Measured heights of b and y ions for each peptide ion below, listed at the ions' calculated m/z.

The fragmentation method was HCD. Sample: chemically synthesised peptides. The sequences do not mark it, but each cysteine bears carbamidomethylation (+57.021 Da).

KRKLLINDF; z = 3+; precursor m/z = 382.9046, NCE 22
166.086 (24) <y1>
281.113 (5) <y2>
320.237 (1) <b5++>
376.779 (7) <b6++>
433.800 (15) <b7++>
491.314 (100) <b8++>
639.466 (1) <b5>
752.550 (1) <b6>

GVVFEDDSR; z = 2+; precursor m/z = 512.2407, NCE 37
157.097 (38) <b2>
175.119 (30) <y1>
256.166 (14) <b3>
262.151 (89) <y2>
377.178 (31) <y3>
492.205 (27) <y4>
621.247 (52) <y5>
768.316 (100) <y6>
867.384 (36) <y7>

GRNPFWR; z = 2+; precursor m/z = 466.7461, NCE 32
175.119 (78) <y1>
213.116 (1) <b4++>
214.130 (31) <b2>
286.651 (1) <b5++>
303.163 (16) <y4++>
328.173 (40) <b3>
360.185 (6) <y5++>
361.198 (16) <y2>
379.690 (4) <b6++>
425.226 (3) <b4>
438.235 (6) <y6++>
508.267 (11) <y3>
572.294 (67) <b5>
605.319 (100) <y4>
719.362 (59) <y5>
758.373 (32) <b6>

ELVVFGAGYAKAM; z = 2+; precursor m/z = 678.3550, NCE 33
150.058 (15) <y1>
221.095 (9) <y2>
243.134 (100) <b2>
342.202 (57) <b3>
349.190 (26) <y3>
420.228 (13) <y4>
441.271 (10) <b4>
458.223 (2) <y9++>
583.291 (5) <y5>
640.312 (17) <y6>
711.349 (9) <y7>
768.371 (40) <y8>
915.439 (52) <y9>
1014.508 (29) <y10>
1113.576 (12) <y11>
1206.652 (1) <b12>